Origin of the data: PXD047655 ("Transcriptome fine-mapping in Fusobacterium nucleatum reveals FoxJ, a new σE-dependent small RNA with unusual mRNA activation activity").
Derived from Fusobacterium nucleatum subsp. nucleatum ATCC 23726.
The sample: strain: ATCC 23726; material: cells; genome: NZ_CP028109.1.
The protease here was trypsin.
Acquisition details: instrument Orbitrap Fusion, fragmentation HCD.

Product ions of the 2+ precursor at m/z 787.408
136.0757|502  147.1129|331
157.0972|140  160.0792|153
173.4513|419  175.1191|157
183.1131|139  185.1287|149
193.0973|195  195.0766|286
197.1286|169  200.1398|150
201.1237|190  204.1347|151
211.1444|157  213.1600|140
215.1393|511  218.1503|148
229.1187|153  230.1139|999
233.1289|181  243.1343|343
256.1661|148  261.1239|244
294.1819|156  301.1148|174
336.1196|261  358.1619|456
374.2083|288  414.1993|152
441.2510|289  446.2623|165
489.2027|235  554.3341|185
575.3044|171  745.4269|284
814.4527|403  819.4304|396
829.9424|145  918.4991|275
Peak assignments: 147.1129 = y1 +K | 218.1503 = y2 +A | 446.2623 = y4 +DL | 575.3044 = y5 +E | 819.4304 = y7 +MI | 918.4991 = y8 +V | 243.1343 = b2 +LE | 358.1619 = b3 +D | 200.1398 = y2-H2O | 201.1237 = y2-NH3 | 215.1393 = a2 | 301.1148 = DAN internal | 414.1993 = DANL internal | 489.2027 = MIED internal
Peptide candidates:
#1 LEDANLVMIEDLAK (confidence 99%)
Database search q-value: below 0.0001 | From protein: Pseudaminic acid synthase (pseI, D5RFF8) | Neutral mass: 1572.801 Da | Order not shown by the fragments: L1-E2, A4-L6, M8-I9, D11-L12